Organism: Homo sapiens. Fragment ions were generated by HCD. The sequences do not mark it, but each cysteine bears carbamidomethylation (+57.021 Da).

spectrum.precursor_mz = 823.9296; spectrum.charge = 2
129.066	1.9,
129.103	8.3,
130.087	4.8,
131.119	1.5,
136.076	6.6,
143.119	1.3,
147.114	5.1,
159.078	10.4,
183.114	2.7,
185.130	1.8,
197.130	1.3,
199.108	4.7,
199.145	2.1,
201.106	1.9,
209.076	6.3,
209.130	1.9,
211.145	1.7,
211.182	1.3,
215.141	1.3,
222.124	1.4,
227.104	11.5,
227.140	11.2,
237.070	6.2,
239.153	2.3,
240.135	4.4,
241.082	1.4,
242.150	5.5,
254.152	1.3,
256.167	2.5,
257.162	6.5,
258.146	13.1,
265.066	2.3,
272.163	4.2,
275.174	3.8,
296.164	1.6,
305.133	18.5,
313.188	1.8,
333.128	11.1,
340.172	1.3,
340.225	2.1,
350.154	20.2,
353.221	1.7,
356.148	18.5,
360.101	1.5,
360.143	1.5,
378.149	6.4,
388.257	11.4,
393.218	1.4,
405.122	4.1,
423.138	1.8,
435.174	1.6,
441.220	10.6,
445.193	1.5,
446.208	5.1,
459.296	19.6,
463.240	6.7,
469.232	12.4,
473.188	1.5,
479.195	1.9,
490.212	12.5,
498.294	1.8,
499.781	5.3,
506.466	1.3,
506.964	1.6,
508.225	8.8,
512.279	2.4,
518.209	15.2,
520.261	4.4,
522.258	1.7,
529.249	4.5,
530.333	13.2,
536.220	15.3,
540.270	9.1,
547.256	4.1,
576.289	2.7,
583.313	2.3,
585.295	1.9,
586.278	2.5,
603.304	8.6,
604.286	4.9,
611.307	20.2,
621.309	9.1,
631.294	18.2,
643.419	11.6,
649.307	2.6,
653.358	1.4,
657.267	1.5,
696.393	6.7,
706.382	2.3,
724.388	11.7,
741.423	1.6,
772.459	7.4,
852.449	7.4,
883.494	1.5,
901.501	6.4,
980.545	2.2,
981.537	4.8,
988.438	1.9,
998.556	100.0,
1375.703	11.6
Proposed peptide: [Acetyl]-GLCYLPEELAALQK (prob. 99%)
Molecular formula: C74H119N17O23S
From protein: Protein flightless-1 homolog (FLII, Q13045)
Residues: 44-57
Taxon: Homo sapiens
Precursor neutral mass: 1645.845 Da
Explained peaks:
* 147.114 = y1
* 275.174 = y2
* 388.257 = y3
* 459.296 = y4
* 530.333 = y5
* 643.419 = y6
* 772.459 = y7
* 901.501 = y8
* 998.556 = y9
* 499.781 = y9^2
* 536.220 = b4
* 649.307 = b5
* 129.103 = y1-18
* 130.087 = y1-17
* 257.162 = y2-18
* 258.146 = y2-17
* 883.494 = y8-18
* 980.545 = y9-18
* 981.537 = y9-17
* 518.209 = b4-18
* 631.294 = b5-18
* 185.130 = a2
* 508.225 = a4
* 621.309 = a5
* 199.108 = int. PE-28
* 211.145 = int. LP
* 227.104 = int. PE
* 242.150 = int. LQ
* 256.167 = int. LAA
* 313.188 = int. ALQ
* 356.148 = int. PEE
* 469.232 = int. LPEE
* 540.270 = int. PEELA
* 611.307 = int. PEELAA
* 136.076 = immonium Y